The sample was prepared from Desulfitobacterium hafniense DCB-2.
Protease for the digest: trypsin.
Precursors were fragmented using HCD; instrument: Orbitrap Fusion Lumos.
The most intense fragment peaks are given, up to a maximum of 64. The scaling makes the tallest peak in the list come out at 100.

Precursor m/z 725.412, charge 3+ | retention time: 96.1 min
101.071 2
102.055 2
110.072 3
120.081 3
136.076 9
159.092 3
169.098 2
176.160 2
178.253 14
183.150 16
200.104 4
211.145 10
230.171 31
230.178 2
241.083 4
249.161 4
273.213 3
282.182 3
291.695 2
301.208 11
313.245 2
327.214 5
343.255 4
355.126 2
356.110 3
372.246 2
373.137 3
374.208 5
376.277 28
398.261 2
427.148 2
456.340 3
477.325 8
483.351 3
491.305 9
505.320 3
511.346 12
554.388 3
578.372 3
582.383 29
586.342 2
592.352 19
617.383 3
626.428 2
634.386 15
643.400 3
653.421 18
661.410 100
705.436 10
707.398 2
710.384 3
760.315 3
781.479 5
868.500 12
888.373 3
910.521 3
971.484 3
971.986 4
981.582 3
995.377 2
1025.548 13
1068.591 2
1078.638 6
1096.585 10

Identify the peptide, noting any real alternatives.
[TMT6plex]-APLAAQEDAPIYLTDK[TMT6plex]
Posterior probability: 99%

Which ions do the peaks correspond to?
101.071,immonium Q
102.055,immonium E
136.076,immonium Y
169.098,internal-AP
183.150,internal-PL-28
200.104,internal-AQ
211.145,internal-PL
230.171,whole tag
273.213,a1
282.182,internal-PLA
301.208,b1
355.126,internal-QED-18
373.137,internal-QED
374.208,internal-PIY
376.277,y1
398.261,b2
483.351,a3
491.305,y2
511.346,b3
554.388,a4
582.383,b4
592.352,y3
653.421,b5
705.436,y4
781.479,b6
868.500,y5
910.521,b7
981.582,y6
1025.548,b8
1068.591,a9
1078.638,y7
1096.585,b9